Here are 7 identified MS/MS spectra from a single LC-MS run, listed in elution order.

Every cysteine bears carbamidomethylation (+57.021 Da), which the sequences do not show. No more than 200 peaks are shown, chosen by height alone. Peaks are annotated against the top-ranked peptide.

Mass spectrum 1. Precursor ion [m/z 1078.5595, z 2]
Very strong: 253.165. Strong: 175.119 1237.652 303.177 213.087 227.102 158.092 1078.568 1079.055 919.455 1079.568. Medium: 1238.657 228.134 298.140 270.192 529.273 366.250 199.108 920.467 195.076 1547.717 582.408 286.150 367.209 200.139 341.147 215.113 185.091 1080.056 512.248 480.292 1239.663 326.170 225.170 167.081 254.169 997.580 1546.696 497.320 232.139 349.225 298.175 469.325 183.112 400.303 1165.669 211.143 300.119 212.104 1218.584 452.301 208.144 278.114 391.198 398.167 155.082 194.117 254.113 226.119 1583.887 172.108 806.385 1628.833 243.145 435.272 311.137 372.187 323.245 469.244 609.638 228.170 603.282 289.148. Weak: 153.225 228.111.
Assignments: b2-NH3 at 253.165, y1 at 175.119, b12 at 1237.652, y3 at 303.177, internal-PD at 213.087, internal-PE at 227.102, y1-NH3 at 158.092, y8 at 919.455, b12 isotope at 1238.657, internal-LN at 228.134, internal-PEA at 298.140, b2 at 270.192, y5 at 529.273, b3-NH3 at 366.250, internal-PE-CO at 199.108, y8 isotope at 920.467, y3-NH3 at 286.150, internal-LN-CO at 200.139, internal-NPE at 341.147, y2-NH3 at 215.113, internal-PS at 185.091, y5-NH3 at 512.248, b4-NH3 at 480.292, b12 2nd isotope at 1239.663, internal-PDI at 326.170, internal-PS-H2O at 167.081, b2-NH3 isotope at 254.169, y15 at 1546.696, b4 at 497.320, y2 at 232.139, a4 at 469.325, internal-SPD at 300.119, internal-NP at 212.104, y11 at 1218.584, internal-YN at 278.114, internal-IYN at 391.198, internal-GP at 155.082, y7 at 806.385
Possible sequences:
- LRLNIGPSSSPDIYNPEAGR - firm, 99%

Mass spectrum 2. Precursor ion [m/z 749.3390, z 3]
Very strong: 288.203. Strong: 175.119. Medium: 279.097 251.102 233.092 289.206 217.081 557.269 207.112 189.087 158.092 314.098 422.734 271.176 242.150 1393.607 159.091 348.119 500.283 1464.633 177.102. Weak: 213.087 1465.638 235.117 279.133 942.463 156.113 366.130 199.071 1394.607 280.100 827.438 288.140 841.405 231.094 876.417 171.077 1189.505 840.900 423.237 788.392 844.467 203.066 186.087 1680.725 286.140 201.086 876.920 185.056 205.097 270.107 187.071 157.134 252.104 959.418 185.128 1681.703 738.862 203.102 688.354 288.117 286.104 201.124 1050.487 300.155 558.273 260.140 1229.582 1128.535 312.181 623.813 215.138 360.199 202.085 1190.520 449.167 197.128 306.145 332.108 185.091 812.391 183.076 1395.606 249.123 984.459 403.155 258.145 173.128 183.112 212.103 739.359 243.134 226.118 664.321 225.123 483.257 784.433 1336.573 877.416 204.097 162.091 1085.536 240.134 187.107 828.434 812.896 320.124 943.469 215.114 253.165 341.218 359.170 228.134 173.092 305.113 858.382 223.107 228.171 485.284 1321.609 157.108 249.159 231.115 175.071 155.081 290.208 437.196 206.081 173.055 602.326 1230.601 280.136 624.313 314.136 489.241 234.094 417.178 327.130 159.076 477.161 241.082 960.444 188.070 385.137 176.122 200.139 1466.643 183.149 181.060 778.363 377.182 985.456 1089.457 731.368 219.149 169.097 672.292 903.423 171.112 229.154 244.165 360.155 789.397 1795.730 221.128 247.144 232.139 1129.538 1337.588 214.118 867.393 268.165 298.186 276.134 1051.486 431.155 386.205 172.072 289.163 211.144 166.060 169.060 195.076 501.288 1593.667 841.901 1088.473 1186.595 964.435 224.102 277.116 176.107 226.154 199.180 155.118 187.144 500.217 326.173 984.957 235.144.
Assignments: y2 at 288.203, y1 at 175.119, b2 at 279.097, a2 at 251.102, y2 isotope at 289.206, internal-SE at 217.081, internal-ST at 189.087, y1-NH3 at 158.092, internal-DSE-H2O at 314.098, y7 2+ at 422.734, y2-NH3 at 271.176, imm. W at 159.091, b3-H2O at 348.119, y4 at 500.283, internal-GF-CO at 177.102, internal-PD at 213.087, y8-NH3 at 942.463, b3 at 366.130, internal-SE-H2O at 199.071, b2 isotope at 280.100, y7-NH3 at 827.438, y14 2+ isotope at 841.405, y15 2+ at 876.417, internal-ST-H2O at 171.077, y14 2+ at 840.900, y7 2+ isotope at 423.237, y7 at 844.467, internal-DS at 203.066, internal-EA at 201.086, y15 2+ isotope at 876.920, internal-DS-H2O at 185.056, internal-GF at 205.097, internal-SEA-H2O at 270.107, a2 isotope at 252.104, y12 2+ at 738.862, internal-SEA at 288.117, y10-NH3 at 1229.582, y9-NH3 at 1128.535, y10 2+ at 623.813, internal-GFT at 306.145, internal-DSE at 332.108, internal-PD-CO at 185.091, y13 2+ at 812.391, internal-EA-H2O at 183.076, internal-FT at 249.123, y17 2+ at 984.459, y12 2+ isotope at 739.359, y4-NH3 at 483.257, y15 2+ 2nd isotope at 877.416, y7-NH3 isotope at 828.434, y13 2+ isotope at 812.896, y8-NH3 isotope at 943.469, internal-EA-CO at 173.092, y1-H2O at 157.108, internal-FT-H2O at 231.115, internal-DS-CO at 175.071, y2 2nd isotope at 290.208, y10 2+ isotope at 624.313, internal-ETW at 417.178, b4-H2O at 477.161, y1 isotope at 176.122, internal-AGFT at 377.182, y17 2+ 2nd isotope at 985.456, internal-FT-CO at 221.128, y9-NH3 isotope at 1129.538, internal-AGF at 276.134, y3-NH3 at 386.205, y4 isotope at 501.288, y14 2+ 2nd isotope at 841.901, internal-PDL at 326.173, y17 2+ isotope at 984.957
Possible sequences:
- YDSEAGFTETWDSTRPDLR - firm, 99%

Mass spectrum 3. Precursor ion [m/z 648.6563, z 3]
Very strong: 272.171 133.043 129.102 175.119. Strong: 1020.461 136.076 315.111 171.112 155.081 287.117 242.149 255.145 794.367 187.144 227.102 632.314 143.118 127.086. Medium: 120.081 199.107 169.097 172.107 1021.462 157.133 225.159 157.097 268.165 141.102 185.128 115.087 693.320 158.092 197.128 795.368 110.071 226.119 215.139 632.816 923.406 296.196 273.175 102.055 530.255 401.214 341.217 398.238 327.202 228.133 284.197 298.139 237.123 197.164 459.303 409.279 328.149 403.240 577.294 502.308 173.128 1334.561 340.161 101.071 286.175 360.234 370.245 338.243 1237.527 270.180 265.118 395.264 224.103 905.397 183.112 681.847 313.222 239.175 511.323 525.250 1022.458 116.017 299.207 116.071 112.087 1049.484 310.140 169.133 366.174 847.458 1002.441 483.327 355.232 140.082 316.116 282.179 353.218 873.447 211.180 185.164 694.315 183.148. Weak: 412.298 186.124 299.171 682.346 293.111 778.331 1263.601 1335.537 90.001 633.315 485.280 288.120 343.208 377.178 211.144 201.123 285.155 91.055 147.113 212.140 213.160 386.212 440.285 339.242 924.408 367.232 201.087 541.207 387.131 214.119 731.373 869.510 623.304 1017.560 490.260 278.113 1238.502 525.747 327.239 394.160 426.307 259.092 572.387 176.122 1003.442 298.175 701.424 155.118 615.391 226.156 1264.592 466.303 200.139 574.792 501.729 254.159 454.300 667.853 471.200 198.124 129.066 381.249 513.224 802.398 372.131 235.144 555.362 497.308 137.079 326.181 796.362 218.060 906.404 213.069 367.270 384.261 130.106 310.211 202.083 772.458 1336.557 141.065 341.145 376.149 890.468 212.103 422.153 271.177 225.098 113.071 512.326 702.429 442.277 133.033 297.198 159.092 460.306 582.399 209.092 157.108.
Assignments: y2 at 272.171, imm. C(cam) at 133.043, a2 at 129.102, y1 at 175.119, y8 at 1020.461, imm. Y at 136.076, internal-PGC at 315.111, internal-GLA at 242.149, y2-NH3 at 255.145, y6 at 794.367, y8 isotope at 1021.462, b2 at 157.097, internal-AVP at 268.165, y5 at 693.320, y1-NH3 at 158.092, y6 isotope at 795.368, y7 at 923.406, y2 isotope at 273.175, imm. E at 102.055, y4 at 530.255, y3 at 401.214, internal-GLAV at 341.217, b4 at 327.202, internal-LGL at 284.197, internal-PET at 328.149, y11 at 1334.561, b3 at 270.180, y7-H2O at 905.397, b6 at 511.323, y8 2nd isotope at 1022.458, a4 at 299.207, imm. R-NH3 at 112.087, internal-PET-H2O at 310.140, y8-H2O at 1002.441, a6 at 483.327, internal-LGLA at 355.232, internal-PGC isotope at 316.116, b5 at 440.285, y7 isotope at 924.408, internal-PGCPE at 541.207, internal-CPE at 387.131, internal-ETY at 394.160, y1 isotope at 176.122, y8-H2O isotope at 1003.442, y8-H2O 2+ at 501.729, y2-H2O at 254.159, internal-LAVP at 381.249, imm. Y isotope at 137.079, y7-H2O isotope at 906.404, a2 isotope at 130.106, internal-ETY-H2O at 376.149, internal-YEE at 422.153, b6 isotope at 512.326, y1-H2O at 157.108
Possible sequences:
- GVLGLAVPGCPETYEEPR - firm, 99%

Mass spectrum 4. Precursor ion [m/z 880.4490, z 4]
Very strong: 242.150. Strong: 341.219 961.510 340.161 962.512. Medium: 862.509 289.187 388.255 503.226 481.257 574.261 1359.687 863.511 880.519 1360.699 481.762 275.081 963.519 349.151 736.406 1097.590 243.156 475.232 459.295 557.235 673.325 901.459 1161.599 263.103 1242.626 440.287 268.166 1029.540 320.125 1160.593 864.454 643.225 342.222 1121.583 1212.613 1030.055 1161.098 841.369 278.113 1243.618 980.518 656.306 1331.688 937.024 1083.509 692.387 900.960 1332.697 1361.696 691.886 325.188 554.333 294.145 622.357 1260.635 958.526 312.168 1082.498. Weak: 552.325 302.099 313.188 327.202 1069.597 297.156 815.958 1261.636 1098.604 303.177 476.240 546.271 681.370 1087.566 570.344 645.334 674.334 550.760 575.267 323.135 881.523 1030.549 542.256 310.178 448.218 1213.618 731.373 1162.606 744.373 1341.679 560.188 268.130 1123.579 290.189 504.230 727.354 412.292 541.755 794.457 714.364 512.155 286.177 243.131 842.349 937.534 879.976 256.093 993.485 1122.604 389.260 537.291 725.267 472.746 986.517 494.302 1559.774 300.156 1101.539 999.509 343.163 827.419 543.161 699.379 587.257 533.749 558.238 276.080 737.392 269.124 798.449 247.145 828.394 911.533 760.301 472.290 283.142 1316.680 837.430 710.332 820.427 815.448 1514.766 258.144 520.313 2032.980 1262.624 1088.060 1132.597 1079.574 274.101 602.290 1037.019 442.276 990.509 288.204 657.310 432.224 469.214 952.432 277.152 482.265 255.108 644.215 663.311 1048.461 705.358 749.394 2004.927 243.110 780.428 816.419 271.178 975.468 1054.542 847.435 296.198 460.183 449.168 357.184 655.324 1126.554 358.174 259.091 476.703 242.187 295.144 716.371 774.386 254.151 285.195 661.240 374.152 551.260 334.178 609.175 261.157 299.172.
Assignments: b2 at 242.150, b3 at 341.219, y9 at 961.510, internal-PQN at 340.161, y9 isotope at 962.512, y3 at 289.187, y4 at 388.255, internal-PQNY at 503.226, y9 2+ at 481.257, internal-PQNYA at 574.261, y9 2+ isotope at 481.762, y9 2nd isotope at 963.519, internal-NYA at 349.151, y7 at 736.406, y5 at 459.295, internal-PQNYAV at 673.325, y22 2+ 2nd isotope at 1161.599, b4 at 440.287, internal-ALT-H2O at 268.166, y20 2+ at 1029.540, internal-FDG at 320.125, y22 2+ at 1160.593, y8 at 864.454, b3 isotope at 342.222, y22 2+ isotope at 1161.098, b10-NH3 at 1083.509, internal-VPQ at 325.188, b5 at 554.333, y6 at 622.357, y24 2+ at 1260.635, b10-H2O at 1082.498, internal-DGE at 302.099, internal-VVN at 313.188, internal-QVV at 327.202, internal-PQNYAV isotope at 674.334, internal-PQNYA isotope at 575.267, internal-NYAV at 448.218, y3 isotope at 290.189, internal-PQNY isotope at 504.230, a4 at 412.292, b6 at 714.364, internal-ALT at 286.177, y4 isotope at 389.260, y9-NH3 2+ at 472.746, internal-GEL at 300.156, b7 at 828.394, y16 2+ at 815.448, internal-RALT at 442.276, y9 2+ 2nd isotope at 482.265, y3-H2O at 271.178, y8-NH3 at 847.435, internal-FDGE at 449.168, internal-VNC at 374.152, internal-YAV at 334.178
Possible sequences:
- LQVVNCNGNTVFDGELEAGRALTVPQNYAVAAK - good, 90%

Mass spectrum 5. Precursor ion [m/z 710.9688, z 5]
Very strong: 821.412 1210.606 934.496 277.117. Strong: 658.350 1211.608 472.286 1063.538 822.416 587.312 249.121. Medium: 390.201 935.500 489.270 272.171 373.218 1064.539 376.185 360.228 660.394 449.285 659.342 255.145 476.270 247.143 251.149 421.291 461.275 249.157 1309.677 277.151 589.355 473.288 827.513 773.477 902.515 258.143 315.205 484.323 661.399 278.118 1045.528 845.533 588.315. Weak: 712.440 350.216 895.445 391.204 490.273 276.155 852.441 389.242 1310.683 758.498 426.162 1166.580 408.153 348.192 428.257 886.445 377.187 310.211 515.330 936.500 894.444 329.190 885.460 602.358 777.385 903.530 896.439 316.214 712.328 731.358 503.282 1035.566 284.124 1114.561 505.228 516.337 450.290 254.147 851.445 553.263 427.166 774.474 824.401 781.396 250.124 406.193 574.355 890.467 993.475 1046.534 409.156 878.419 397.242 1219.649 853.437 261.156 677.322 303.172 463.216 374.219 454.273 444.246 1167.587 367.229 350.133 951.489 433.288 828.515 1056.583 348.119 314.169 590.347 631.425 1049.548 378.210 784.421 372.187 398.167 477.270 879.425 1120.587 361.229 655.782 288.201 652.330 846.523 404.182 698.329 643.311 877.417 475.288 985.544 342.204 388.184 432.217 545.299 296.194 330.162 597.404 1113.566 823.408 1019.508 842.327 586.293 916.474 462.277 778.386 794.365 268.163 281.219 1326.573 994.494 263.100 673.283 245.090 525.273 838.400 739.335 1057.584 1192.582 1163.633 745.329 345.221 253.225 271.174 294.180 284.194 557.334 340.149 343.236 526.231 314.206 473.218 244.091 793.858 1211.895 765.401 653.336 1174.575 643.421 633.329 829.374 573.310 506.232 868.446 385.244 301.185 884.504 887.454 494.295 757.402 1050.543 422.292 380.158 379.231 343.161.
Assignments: y6 at 660.394, b4 at 449.285, y4 at 476.270, a4 at 421.291, y5 at 589.355, b8-H2O at 827.513, y7 at 773.477, y8 at 902.515, y2-H2O at 258.143, y6 isotope at 661.399, b8 at 845.533, y2 at 276.155, y3 at 389.242, b7 at 758.498, b4 isotope at 450.290, y7 isotope at 774.474, y11-CH4SO at 1219.649, b8-H2O isotope at 828.515, y9 at 1049.548, y4 isotope at 477.270, y10 at 1120.587, y9 2+ at 525.273, y11-H2O 2+ at 633.329, y8-H2O at 884.504, a4 isotope at 422.292
Possible sequences:
- VVLHPIVSPPSEFDHEKGDALYAM[Oxidation]ELALSLEK - good, 90%
Probably mixed in: IVFELYADVTPR/2 at m/z 711.89, with y2 at 272.171, b3 at 360.228, y3 at 373.218, y4 at 472.286, b4 at 489.270, y5 at 587.312, b5 at 602.358, y6 at 658.350, y7 at 821.412, y8 at 934.496, b9 at 1050.543, y9 at 1063.538, y10 at 1210.606, y11 at 1309.677

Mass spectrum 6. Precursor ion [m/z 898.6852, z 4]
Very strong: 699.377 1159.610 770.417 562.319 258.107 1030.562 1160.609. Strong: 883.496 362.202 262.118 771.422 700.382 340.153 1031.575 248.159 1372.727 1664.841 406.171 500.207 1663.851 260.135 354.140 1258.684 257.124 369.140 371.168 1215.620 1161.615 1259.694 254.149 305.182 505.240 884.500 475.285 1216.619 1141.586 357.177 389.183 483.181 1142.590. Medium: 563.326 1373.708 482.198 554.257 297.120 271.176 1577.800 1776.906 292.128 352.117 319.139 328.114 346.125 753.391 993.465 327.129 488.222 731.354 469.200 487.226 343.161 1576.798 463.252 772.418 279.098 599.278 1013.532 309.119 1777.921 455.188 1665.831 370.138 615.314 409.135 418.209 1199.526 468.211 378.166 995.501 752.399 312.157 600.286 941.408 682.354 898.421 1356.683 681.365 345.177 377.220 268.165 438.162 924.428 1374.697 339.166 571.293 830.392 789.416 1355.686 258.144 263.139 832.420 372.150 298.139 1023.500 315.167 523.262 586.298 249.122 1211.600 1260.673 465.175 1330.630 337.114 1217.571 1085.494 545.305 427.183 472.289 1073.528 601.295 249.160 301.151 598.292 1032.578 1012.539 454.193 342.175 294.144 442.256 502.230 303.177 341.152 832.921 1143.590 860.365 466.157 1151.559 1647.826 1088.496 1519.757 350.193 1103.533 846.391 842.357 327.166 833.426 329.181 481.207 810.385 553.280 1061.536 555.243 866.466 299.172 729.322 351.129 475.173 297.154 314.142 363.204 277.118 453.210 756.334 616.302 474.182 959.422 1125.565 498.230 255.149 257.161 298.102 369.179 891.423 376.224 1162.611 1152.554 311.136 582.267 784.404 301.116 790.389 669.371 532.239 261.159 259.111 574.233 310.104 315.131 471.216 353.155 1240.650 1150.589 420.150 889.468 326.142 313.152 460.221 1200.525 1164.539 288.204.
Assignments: y6 at 699.377, y10 at 1159.610, y7 at 770.417, y5 at 562.319, internal-QE at 258.107, y9 at 1030.562, y10 isotope at 1160.609, y8 at 883.496, y3 at 362.202, internal-FN at 262.118, y7 isotope at 771.422, y6 isotope at 700.382, y2 at 248.159, y12 at 1372.727, y15 isotope at 1664.841, internal-SGFN at 406.171, b5 at 500.207, y15 at 1663.851, b4-NH3 at 354.140, y11 at 1258.684, internal-QQ at 257.124, b4 at 371.168, y10 2nd isotope at 1161.615, y11 isotope at 1259.694, y8 isotope at 884.500, y4 at 475.285, y10-H2O at 1141.586, internal-QEV at 357.177, b5-NH3 at 483.181, y10-H2O isotope at 1142.590, y5 isotope at 563.326, b5-H2O at 482.198, y14 isotope at 1577.800, y16 at 1776.906, internal-SGF at 292.128, internal-GFN at 319.139, internal-ESE-H2O at 328.114, internal-ESE at 346.125, y7-NH3 at 753.391, internal-NVE at 343.161, y14 at 1576.798, y7 2nd isotope at 772.418, b6 at 599.278, y9-NH3 at 1013.532, y16 isotope at 1777.921, y15 2nd isotope at 1665.831, internal-GFNV at 418.209, y7-H2O at 752.399, y6-NH3 at 682.354, y12-NH3 isotope at 1356.683, y6-H2O at 681.365, y3-NH3 at 345.177, internal-QEV-H2O at 339.166, y10-H2O 2+ at 571.293, y12-NH3 at 1355.686, internal-KE at 258.144, y15 2+ at 832.420, internal-KEG at 315.167, internal-EF-CO at 249.122, y2 isotope at 249.160, internal-NSV at 301.151, y9-H2O at 1012.539, y8 2+ at 442.256, y15 2+ isotope at 832.921, y10-H2O 2nd isotope at 1143.590, y13 at 1519.757, y6 2+ at 350.193, y15 2+ 2nd isotope at 833.426, internal-LNT at 329.181, y8-NH3 at 866.466, internal-KEG-H2O at 297.154, y3 isotope at 363.204, internal-EF at 277.118, internal-SEEQ at 474.182, internal-QK at 257.161, y10 3rd isotope at 1162.611, internal-FL at 261.159, internal-QE isotope at 259.111, b4-H2O at 353.155, y11-H2O at 1240.650
Possible sequences:
- GGQQEVESEEQKEGNSVLSGFNVEFLAHSLNTK - firm, 99%

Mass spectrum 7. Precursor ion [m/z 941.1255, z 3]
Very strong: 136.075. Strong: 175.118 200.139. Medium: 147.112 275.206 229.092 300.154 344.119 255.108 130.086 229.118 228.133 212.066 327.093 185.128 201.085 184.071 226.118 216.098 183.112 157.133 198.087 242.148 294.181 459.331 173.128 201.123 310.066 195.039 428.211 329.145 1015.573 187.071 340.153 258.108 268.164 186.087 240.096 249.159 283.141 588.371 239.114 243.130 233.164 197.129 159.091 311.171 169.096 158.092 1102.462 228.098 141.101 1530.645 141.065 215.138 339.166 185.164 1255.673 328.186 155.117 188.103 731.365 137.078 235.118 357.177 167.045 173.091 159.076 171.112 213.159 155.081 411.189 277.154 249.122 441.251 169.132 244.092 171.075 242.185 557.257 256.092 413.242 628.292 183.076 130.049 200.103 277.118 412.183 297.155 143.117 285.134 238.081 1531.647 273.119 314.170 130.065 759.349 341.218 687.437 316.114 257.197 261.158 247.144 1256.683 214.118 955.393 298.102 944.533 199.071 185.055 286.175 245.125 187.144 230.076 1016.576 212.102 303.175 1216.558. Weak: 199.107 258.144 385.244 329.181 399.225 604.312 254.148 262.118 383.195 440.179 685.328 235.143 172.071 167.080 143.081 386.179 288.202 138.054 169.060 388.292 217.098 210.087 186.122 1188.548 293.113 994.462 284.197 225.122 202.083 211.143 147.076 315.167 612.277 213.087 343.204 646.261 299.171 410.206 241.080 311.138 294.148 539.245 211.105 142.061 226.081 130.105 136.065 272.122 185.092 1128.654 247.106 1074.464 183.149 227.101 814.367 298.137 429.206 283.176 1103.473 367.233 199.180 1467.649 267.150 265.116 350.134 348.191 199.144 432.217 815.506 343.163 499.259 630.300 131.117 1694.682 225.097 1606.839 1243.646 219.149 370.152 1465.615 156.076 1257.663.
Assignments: imm. Y at 136.075, y1 at 147.112, y2 at 275.206, b2 at 229.092, internal-IEG at 300.154, b3 at 344.119, y1-NH3 at 130.086, b2-NH3 at 212.066, b3-NH3 at 327.093, y4 at 459.331, internal-AEQV at 428.211, internal-AEQ at 329.145, y9 at 1015.573, y5 at 588.371, b9 at 1102.462, b13 at 1530.645, internal-EQV-H2O at 339.166, imm. Y isotope at 137.078, internal-EQV at 357.177, b13 isotope at 1531.647, internal-LAE at 314.170, y6 at 687.437, internal-EGE at 316.114, y2-H2O at 257.197, b8 at 955.393, internal-EGE-H2O at 298.102, y8 at 944.533, y5-NH3 2+ at 286.175, y9 isotope at 1016.576, b4-NH3 at 440.179, internal-THF at 386.179, y3 at 388.292, y10 at 1128.654, a9 at 1074.464, b9 isotope at 1103.473, internal-GEY at 350.134, internal-YLA at 348.191, y14 at 1606.839, internal-MTH at 370.152
Possible sequences:
- NNDLEMTHFIEGEYLAEQVEAIKK - good, 90%

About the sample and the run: The enzyme used for digestion was trypsin. Fragmented using HCD.